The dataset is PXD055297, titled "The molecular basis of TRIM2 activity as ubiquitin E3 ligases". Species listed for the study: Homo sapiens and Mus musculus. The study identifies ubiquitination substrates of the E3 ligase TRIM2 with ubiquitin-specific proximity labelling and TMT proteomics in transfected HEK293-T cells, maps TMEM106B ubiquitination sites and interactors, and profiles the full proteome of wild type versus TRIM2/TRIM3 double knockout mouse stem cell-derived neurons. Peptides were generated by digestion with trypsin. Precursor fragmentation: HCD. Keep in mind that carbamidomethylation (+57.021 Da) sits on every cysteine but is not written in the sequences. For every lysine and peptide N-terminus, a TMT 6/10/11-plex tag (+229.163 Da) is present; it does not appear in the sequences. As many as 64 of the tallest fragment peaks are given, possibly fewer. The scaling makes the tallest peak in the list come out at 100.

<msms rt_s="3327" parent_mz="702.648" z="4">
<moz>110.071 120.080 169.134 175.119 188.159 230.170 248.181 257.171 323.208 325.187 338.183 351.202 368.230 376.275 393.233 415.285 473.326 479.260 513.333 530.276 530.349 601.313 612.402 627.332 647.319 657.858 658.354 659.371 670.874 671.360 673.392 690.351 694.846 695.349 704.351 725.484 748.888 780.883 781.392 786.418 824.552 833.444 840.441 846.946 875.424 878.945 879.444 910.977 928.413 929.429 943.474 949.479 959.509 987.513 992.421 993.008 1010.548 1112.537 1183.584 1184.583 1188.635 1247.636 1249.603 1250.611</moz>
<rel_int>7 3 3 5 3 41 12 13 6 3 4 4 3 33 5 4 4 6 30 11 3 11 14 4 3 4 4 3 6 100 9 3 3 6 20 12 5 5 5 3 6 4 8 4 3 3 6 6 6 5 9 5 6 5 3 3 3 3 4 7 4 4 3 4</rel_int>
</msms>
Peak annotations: 376.28 = y1 +K | 513.33 = y2 +H | 257.17 = y2++ | 612.40 = y3 +V | 725.48 = y4 +L | 824.55 = y5 +V | 530.28 = b4 | 601.31 = b5 +A | 992.42 = b8 +M[+15.9949]EN[+0.9840] | 780.88 = b12++ | 878.95 = b14++ +PV | 928.41 = b8-CH4SO | 694.85 = b10-H2O++ | 325.19 = int PVQ | 351.20 = int PGPV | 479.26 = int PGPVQ | 110.07 = immonium H | 230.17 = intact tag | 781.39 = b12++ iso1
Peptide matches:
* GAGDAM[+15.9949]EN[+0.9840]GKPGPVQVVLVHK, 0.90
* GAGDAMEN[+0.9840]GKP[+15.9949]GPVQVVLVHK, 0.05
The fragments leave the site open.
Monoisotopic mass: 2806.5620 Da
Matched intensity: 40%
Bond coverage: 10 of 20
Taxon: Mus musculus
Precursor neutral mass: 2806.563 Da